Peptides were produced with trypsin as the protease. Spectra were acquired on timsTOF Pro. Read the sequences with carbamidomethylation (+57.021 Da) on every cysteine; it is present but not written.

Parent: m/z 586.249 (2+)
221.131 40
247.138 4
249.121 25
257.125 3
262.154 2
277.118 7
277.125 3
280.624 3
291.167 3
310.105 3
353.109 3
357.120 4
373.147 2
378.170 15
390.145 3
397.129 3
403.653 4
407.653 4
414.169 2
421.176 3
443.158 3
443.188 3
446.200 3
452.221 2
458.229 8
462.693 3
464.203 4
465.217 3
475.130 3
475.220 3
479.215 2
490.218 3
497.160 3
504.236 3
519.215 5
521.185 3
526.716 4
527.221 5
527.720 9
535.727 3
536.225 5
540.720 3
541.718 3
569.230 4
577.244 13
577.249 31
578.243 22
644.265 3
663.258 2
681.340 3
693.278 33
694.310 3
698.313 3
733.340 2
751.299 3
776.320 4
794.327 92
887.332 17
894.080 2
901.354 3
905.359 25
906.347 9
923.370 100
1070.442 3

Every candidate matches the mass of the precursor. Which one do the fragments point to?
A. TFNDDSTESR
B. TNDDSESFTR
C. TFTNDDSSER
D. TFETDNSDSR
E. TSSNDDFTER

D = TFETDNSDSR.

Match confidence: near certain
Fragment assignments:
262.154 y2+
464.203 y4+
578.243 y5+
693.278 y6+
794.327 y7+
923.370 y8+
1070.442 y9+
535.727 y9++
249.121 b2+
378.170 b3+
479.215 b4+
446.200 y4-H2O+
280.624 y5-H2O++
776.320 y7-H2O+
905.359 y8-H2O+
906.347 y8-NH3+
526.716 y9-H2O++
221.131 a2+
577.244 precursor-H2O++
277.118 int FE